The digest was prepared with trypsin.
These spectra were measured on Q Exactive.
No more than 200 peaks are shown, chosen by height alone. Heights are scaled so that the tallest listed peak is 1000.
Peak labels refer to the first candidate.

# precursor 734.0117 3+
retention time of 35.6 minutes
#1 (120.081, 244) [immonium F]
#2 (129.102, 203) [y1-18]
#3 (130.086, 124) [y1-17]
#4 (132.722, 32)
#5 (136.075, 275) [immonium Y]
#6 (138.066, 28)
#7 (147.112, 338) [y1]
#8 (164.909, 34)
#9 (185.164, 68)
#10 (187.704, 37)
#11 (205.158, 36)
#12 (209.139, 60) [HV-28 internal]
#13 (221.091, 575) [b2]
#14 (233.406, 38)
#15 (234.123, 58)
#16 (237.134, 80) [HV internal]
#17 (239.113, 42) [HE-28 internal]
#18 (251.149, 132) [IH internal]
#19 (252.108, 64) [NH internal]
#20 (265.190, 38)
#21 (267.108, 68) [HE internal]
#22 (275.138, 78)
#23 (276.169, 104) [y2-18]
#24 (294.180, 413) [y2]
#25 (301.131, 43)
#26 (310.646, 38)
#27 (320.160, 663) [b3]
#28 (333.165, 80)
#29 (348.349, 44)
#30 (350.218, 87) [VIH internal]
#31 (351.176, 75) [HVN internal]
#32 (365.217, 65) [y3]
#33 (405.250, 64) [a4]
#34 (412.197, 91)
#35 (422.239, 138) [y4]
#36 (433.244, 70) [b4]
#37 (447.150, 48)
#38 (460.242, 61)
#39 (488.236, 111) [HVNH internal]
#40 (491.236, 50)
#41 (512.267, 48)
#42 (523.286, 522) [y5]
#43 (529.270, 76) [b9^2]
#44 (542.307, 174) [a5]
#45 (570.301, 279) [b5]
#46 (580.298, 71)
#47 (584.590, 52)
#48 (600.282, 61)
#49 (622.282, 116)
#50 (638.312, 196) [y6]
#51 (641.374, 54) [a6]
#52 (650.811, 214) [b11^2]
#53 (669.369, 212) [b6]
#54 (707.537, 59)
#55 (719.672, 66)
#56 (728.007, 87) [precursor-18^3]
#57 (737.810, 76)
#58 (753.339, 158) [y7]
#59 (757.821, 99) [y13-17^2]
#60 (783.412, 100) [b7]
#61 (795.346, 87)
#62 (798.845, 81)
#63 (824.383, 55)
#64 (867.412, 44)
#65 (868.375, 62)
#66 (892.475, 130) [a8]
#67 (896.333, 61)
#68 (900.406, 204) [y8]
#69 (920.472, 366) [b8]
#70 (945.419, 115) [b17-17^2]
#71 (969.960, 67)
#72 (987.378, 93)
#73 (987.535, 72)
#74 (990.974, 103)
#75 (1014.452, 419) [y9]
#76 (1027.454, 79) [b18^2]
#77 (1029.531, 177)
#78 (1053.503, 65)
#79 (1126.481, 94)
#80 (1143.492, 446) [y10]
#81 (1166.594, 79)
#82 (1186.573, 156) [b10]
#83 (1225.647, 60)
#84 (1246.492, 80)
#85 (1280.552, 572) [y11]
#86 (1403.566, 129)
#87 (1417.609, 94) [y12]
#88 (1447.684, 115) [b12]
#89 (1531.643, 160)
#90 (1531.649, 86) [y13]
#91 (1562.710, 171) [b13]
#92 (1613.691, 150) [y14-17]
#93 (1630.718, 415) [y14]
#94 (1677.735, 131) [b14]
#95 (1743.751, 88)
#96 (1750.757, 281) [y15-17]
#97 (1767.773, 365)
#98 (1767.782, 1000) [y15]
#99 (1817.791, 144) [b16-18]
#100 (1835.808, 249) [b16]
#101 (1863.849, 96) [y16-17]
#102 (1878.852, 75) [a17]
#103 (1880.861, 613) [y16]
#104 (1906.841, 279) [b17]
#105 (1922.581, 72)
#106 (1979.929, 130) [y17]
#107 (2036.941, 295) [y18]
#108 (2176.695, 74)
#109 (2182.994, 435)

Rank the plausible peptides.
YGVIHVNHHENFDDTGAFK
Probability correct: 99%

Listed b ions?
b2, b3, b4, b5, b6, b7, b8, b9, b10, b11, b12, b13, b14, b16, b17 and b18.

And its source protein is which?
Glycosyl transferase family 1 (CNH36_05185, A0AAU8WNK0), residues 245 to 263 (other genes whose proteins hold it: 3).